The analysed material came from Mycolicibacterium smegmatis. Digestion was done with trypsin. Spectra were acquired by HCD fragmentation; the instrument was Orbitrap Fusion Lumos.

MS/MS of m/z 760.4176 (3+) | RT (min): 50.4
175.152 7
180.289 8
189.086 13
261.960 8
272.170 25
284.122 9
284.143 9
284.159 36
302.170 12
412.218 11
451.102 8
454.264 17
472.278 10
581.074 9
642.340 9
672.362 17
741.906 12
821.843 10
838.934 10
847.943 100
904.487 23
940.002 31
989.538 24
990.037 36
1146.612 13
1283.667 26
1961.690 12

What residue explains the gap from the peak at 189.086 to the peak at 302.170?
With a residue mass of 113.084, leucine or isoleucine (L/I) matches the gap of 113.084.

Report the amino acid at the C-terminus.
Arginine (R).

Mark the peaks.
272.17 [y2 +PR], 672.36 [y6], 1146.61 [y10], 1283.67 [y11 +H], 642.34 [y11++], 741.91 [y13++ +AK], 989.54 [y18++], 189.09 [b2 +ST], 302.17 [b3 +I], 472.28 [b5 +VA], 847.94 [b16++], 904.49 [b17++ +L], 940.00 [b18++ +A], 838.93 [y15-H2O++], 284.16 [b3-H2O], 454.26 [b5-H2O], 284.12 [int. PDA], 412.22 [int. PDAK], 990.04 [y18++ 13C]

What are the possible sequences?
STIVAIPDAKHDVFLSLAEPR - 99%

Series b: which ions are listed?
b2, b3, b5, b16, b17 and b18.